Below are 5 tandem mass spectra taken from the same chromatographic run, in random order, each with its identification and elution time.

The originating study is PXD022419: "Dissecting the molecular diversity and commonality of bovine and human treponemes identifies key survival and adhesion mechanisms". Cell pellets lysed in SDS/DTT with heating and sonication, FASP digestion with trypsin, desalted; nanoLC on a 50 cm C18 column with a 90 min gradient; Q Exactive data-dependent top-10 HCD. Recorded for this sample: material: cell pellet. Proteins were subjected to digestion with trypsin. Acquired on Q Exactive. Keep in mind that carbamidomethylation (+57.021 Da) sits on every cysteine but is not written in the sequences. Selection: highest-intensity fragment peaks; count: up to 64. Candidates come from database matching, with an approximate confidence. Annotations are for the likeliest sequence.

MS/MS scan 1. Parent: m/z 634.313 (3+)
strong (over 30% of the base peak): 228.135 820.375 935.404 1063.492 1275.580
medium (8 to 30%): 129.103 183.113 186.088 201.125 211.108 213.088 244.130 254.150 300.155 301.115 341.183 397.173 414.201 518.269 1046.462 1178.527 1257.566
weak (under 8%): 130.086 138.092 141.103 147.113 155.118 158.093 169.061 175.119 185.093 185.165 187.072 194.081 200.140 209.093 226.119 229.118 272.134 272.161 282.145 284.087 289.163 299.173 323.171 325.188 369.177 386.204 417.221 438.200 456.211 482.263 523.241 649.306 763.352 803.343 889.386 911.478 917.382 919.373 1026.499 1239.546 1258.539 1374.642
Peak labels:
158.093,y1-NH3
175.119,y1
185.093,int PD-CO
186.088,int NA
187.072,int AD
200.140,a2
201.125,int DI-CO
211.108,b2-NH3
213.088,int PD
228.135,b2
229.118,int DI
244.130,int DK
272.134,y2-NH3
282.145,b3-NH3
289.163,y2
299.173,b3
300.155,int ADI
301.115,int NAD
341.183,int PDK
386.204,a4
397.173,b4-NH3
414.201,b4
417.221,y3
456.211,int PDKN[+0.9840]
518.269,y4
523.241,y9-H2O++
649.306,y5
763.352,y6
803.343,y7-NH3
820.375,y7
917.382,y8-H2O
935.404,y8
1046.462,y9-NH3
1063.492,y9
1178.527,y10
1257.566,y11-H2O
1258.539,y11-NH3
1275.580,y11
1374.642,y12
Interpretation: LNADIVPDKN[+0.9840]GNMTQNR (confidence 99%)
RT: 36.2 min

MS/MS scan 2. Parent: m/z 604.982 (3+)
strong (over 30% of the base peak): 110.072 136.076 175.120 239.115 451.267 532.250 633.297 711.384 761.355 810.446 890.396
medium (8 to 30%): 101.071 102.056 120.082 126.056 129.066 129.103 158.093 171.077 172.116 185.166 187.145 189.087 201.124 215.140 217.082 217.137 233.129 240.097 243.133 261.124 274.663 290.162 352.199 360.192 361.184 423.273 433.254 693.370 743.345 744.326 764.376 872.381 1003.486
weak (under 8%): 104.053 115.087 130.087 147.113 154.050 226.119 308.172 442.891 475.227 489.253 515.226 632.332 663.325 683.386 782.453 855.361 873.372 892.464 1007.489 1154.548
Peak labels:
101.071,Imm-Q
102.056,Imm-E
110.072,Imm-H
136.076,Imm-Y
158.093,y1-NH3
175.120,y1
187.145,int TL-CO
215.140,int TL
233.129,int PY-CO
239.115,b2
243.133,int IE
261.124,int PY
274.663,b5++
352.199,b3
360.192,int VPY
361.184,y3
423.273,a4
433.254,b4-H2O
451.267,b4
475.227,y4
515.226,y5-NH3
532.250,y5
633.297,y6
683.386,a6
693.370,b6-H2O
711.384,b6
743.345,y7-H2O
744.326,y7-NH3
761.355,y7
782.453,a7
810.446,b7
872.381,y8-H2O
873.372,y8-NH3
890.396,y8
1003.486,y9
Interpretation: HTLVPYVIEQTGNGER (confidence 99%)
RT: 44.6 min

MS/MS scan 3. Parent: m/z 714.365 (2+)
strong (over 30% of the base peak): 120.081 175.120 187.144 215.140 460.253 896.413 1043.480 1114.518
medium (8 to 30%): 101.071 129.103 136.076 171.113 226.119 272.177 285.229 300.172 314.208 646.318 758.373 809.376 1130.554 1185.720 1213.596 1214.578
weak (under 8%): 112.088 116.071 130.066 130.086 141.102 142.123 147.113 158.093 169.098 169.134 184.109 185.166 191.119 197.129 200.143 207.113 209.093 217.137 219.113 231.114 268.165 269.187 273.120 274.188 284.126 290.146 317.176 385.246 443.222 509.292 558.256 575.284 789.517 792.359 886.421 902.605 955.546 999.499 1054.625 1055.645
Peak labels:
112.088,Imm-R-NH3
120.081,Imm-F
136.076,Imm-Y
158.093,y1-NH3
171.113,int VA
175.120,y1
187.144,a2
191.119,int AF-CO
197.129,b2-H2O
215.140,b2
219.113,int AF
273.120,y2-NH3
290.146,y2
314.208,b3
385.246,b4
443.222,y4-NH3
460.253,y4
558.256,y5-NH3
575.284,y5
646.318,y6
792.359,y7-NH3
809.376,y7
896.413,y8
1043.480,y9
1114.518,y10
1213.596,y11
Interpretation: TLVAFSYAN[+0.9840]GLDR (confidence 99%)
RT: 58.5 min

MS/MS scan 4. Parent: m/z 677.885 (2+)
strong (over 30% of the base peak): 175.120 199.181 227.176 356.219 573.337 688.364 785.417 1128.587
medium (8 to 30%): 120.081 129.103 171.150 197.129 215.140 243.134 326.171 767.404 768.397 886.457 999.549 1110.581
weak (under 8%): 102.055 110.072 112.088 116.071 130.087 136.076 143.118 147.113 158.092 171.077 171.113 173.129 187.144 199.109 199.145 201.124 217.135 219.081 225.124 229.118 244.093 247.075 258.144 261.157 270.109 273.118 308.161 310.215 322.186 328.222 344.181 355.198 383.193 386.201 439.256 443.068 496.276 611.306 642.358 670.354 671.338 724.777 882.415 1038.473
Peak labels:
102.055,Imm-E
112.088,Imm-R-NH3
143.118,int GI-CO
158.092,y1-NH3
171.113,int GI
175.120,y1
187.144,int IT-CO
197.129,int IT-H2O
199.109,int TP
199.181,a2
201.124,int ID-CO
215.140,int IT
225.124,int IE-H2O
227.176,b2
229.118,int ID
243.134,int IE
270.109,int PN[+0.9840]G
273.118,y2-NH3
326.171,int EIT-H2O
328.222,a3
344.181,int EIT
356.219,b3
383.193,int PN[+0.9840]GI
386.201,y3-NH3
496.276,int PN[+0.9840]GII
573.337,y5
611.306,int PN[+0.9840]GIID
670.354,y6-H2O
671.338,y6-NH3
688.364,y6
767.404,y7-H2O
768.397,y7-NH3
785.417,y7
886.457,y8
999.549,y9
1110.581,y10-H2O
1128.587,y10
Interpretation: IIEITPN[+0.9840]GIIDR (confidence 99%)
RT: 56.5 min

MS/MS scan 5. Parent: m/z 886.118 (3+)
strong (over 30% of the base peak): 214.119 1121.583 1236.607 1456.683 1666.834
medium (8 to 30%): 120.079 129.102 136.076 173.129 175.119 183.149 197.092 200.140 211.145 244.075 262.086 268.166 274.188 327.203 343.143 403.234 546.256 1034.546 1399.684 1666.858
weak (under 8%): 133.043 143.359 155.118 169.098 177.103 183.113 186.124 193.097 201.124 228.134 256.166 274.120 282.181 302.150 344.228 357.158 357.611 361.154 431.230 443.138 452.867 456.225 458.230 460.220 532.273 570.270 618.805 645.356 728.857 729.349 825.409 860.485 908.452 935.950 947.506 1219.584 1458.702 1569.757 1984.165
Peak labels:
120.079,Imm-F
133.043,Imm-C(cam)
136.076,Imm-Y
173.129,int TV-CO
175.119,y1
183.113,int TV-H2O
183.149,int PL-CO
186.124,a2
197.092,b2-NH3
200.140,int NI-CO
201.124,int TV
211.145,int PL
214.119,b2
228.134,int NI
244.075,int CT-H2O
256.166,int VVG
262.086,int CT
268.166,int PLG
274.120,int IC
274.188,y2
302.150,int GFP
327.203,b3
343.143,int CTV-H2O
361.154,int CTV
403.234,y3
431.230,int PLGY
460.220,int CTVV
532.273,y4
546.256,int PLGYN[+0.9840]
570.270,b5-H2O
618.805,y11++
645.356,y5
728.857,y13++
825.409,y15-NH3++
860.485,y7
935.950,y17++
947.506,y8
1034.546,y9
1121.583,y10
1219.584,y11-NH3
1236.607,y11
1399.684,y12
1456.683,y13
1569.757,y14
1666.834,y15
Interpretation: VNICTVVGFPLGYN[+0.9840]SSSSKLEEVR (confidence 99%)
RT: 65.0 min